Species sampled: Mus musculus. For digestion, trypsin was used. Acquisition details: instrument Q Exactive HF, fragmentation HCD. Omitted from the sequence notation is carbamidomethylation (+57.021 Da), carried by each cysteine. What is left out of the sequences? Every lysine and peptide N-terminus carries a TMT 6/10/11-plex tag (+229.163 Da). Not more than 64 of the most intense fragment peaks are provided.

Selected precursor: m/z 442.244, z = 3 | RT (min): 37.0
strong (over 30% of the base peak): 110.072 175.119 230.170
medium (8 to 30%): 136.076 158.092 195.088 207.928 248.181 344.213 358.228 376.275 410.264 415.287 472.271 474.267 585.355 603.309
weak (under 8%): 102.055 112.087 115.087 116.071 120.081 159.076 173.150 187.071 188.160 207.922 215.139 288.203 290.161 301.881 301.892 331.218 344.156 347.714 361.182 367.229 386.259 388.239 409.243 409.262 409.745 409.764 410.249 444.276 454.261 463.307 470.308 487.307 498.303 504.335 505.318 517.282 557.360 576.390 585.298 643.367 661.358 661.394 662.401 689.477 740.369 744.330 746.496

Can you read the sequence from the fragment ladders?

Precursor neutral mass is 1323.710 Da (m/z 442.244, charge state 3+).

Series: y; read from: C-terminus; start: water plus a proton (19.018):
y1 175.119: +156.101 = R
y(n) 361.182: +186.063 = a gap that may be W, or A + D, or E + G (this step gives no order)
y(n) 474.267: +113.085 = L/I
y(n) 603.309: +129.042 = E
y(n) 740.369: +137.060 = H
Subtracting the last y ion from MH+: 584.35 = residues not identified by this step

b series | from N-terminus | start H+ (1.007):
b1 358.228: +357.221 = Q with the terminal +229.16
b2 472.271: +114.043 = N
b3 585.355: +113.084 = L/I

Combined: QNLHEL<gap 186.063>R. These steps give only the mass of each gap. Mass does not tell L from I, so L stands for either.

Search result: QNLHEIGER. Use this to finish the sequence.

- GE: calculated 186.064, observed 186.063
Total: 1323.710 Da calculated, 1323.710 Da from the precursor.

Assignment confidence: 99%
Peak labels:
  175.119 y1 +R
  361.182 y3 +GE
  474.267 y4 +I
  603.309 y5 +E
  740.369 y6 +H
  358.228 b1 +Q
  472.271 b2 +N
  585.355 b3 +L
  158.092 y1-NH3
  344.156 y3-NH3
  585.298 y5-H2O
  454.261 b2-H2O
  444.276 a2
  557.360 a3
  159.076 internal-GE-CO
  187.071 internal-GE
  102.055 E immonium
  110.072 H immonium
  112.087 R-NH3 immonium
  230.170 intact tag